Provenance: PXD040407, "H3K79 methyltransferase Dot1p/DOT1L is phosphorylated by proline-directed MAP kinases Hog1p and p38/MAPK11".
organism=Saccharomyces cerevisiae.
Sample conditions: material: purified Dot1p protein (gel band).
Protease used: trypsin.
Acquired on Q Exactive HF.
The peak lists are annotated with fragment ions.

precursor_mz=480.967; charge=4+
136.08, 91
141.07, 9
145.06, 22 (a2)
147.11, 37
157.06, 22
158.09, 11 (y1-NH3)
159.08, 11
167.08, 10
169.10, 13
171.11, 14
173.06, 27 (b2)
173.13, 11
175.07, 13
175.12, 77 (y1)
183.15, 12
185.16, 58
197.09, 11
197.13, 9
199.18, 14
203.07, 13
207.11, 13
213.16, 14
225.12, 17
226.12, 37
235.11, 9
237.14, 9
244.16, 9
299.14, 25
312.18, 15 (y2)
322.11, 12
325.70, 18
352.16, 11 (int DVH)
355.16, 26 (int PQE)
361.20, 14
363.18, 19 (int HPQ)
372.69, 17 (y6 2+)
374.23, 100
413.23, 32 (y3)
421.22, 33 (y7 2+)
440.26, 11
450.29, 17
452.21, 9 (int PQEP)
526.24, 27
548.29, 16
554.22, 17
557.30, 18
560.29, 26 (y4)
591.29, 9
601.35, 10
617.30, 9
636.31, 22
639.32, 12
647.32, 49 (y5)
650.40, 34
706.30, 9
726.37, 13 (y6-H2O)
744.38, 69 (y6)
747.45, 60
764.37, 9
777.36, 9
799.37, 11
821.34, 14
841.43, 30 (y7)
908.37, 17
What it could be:
* GDSDDVHPQEPPSFTHR | secure
Calculated mass: 1919.8398 Da
Backbone bonds with an ion: 8 of 16
Protein match: SNF1 protein kinase subunit beta-1 (SIP1, P32578)
Position in protein: 678-694